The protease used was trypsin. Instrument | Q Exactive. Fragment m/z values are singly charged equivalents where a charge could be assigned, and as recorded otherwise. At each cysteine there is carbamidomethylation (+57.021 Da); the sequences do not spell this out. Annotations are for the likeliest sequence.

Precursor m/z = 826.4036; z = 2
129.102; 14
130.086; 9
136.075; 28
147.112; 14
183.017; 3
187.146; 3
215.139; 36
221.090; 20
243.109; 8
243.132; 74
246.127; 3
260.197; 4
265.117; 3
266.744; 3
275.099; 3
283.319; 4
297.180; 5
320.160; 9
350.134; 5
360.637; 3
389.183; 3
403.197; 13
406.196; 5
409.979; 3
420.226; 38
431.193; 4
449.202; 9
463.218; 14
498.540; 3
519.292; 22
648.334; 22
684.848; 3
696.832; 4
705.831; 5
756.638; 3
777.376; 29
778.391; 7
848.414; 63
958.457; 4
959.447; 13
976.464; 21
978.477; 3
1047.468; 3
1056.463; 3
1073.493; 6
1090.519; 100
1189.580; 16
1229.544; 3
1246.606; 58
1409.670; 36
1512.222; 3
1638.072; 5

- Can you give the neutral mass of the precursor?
  1650.793 Da, from (m/z − 1.00728) × 2.

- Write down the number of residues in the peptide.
  Residue count: 14.

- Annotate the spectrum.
  y1-H2O 129.102, y1-NH3 130.086, imm Y 136.075, y1 147.112, a2 215.139, int YG 221.090, int NQ 243.109, b2 243.132, y2 260.197, int YGV 320.160, int EYG 350.134, y3-NH3 403.197, b3 406.196, y3 420.226, int EYGV 449.202, b4 463.218, y4 519.292, y5 648.334, y12-NH3++ 696.832, y6 777.376, y7 848.414, y8-H2O 958.457, y8-NH3 959.447, y8 976.464, y9-NH3 1073.493, y9 1090.519, y10 1189.580, y11 1246.606, y12 1409.670

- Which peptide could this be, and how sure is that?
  {"IEYGVNQAEEVCIK": "high, 99%"}

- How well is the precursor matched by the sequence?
  The mass error is +0.2 ppm, as the calculated m/z is 826.4034.

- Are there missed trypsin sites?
  Count: 0.

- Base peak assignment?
  Assignment for m/z 1090.519: y9, i.e. the last 9 residues (NQAEEVCIK), charge 1+.

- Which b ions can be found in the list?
  b2, b3 and b4.